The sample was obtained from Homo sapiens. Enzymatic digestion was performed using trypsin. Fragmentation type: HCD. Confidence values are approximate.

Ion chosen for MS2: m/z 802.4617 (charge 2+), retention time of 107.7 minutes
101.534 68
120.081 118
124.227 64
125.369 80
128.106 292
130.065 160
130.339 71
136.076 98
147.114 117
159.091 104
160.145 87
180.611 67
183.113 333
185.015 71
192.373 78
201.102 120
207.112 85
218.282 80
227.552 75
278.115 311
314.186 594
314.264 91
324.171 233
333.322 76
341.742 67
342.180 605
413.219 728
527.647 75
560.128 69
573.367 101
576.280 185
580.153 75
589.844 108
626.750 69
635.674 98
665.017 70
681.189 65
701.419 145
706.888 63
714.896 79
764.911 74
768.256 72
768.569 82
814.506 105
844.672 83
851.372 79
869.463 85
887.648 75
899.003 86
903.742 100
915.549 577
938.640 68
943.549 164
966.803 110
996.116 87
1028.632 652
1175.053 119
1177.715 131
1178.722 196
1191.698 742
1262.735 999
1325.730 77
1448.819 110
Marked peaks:
128.106,a1
136.076,imm Y
147.114,y1
159.091,imm W
314.186,a2
324.171,b2-H2O
342.180,b2
413.219,b3
573.367,y5
576.280,b4
701.419,y6
814.506,y7
915.549,y8
1028.632,y9
1191.698,y10
1262.735,y11
1448.819,y12
Candidates:
- (ac)-LWAYLTIQELLAK (99%)
Mods: acetylation on the N-terminus | Theoretical neutral mass: 1602.9021 Da | Error: +4.2 ppm | Protein match: Inter-alpha-trypsin inhibitor heavy chain H1 (ITIH1, P19827) | Position in protein: 565-577 | Taxon: Homo sapiens | Precursor neutral mass: 1602.909 Da